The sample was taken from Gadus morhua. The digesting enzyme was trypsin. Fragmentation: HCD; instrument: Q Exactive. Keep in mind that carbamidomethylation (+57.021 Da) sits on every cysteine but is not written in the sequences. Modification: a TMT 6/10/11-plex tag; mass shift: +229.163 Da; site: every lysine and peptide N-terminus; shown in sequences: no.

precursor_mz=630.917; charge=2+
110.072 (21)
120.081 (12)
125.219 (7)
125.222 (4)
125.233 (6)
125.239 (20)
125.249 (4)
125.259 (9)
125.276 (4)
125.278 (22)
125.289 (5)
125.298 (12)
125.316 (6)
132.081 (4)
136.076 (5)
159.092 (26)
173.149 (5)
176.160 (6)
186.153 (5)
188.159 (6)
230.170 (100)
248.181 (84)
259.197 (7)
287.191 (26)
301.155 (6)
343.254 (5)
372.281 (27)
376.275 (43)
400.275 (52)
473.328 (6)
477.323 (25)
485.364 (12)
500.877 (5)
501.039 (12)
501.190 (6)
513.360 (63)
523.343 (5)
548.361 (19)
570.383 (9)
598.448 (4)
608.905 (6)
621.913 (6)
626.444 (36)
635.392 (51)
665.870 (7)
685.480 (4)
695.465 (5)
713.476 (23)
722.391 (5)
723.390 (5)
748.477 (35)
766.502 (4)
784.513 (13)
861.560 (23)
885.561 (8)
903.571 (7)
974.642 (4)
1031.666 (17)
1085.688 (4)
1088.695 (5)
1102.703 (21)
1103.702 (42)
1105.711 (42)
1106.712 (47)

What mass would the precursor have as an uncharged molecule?
The value is 1259.819 Da, the product of (m/z − 1.00728) and 2.

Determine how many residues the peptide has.
8 residues.

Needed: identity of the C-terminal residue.
K, that is, lysine.

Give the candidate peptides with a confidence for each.
GLLLSATK
ID confidence: almost certain

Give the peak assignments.
376.28 -> y1; 477.32 -> y2; 548.36 -> y3; 635.39 -> y4; 748.48 -> y5; 861.56 -> y6; 974.64 -> y7; 287.19 -> b1; 400.28 -> b2; 513.36 -> b3; 626.44 -> b4; 713.48 -> b5; 784.51 -> b6; 885.56 -> b7; 695.47 -> b5-18; 766.50 -> b6-18; 259.20 -> a1; 372.28 -> a2; 485.36 -> a3; 598.45 -> a4; 685.48 -> a5; 621.91 -> precursor-18(2+); 230.17 -> tag ion

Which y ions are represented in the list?
y1, y2, y3, y4, y5, y6 and y7.

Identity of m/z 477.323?
Peak m/z 477.323 -> y2: the last 2 residues (TK), charge 1+.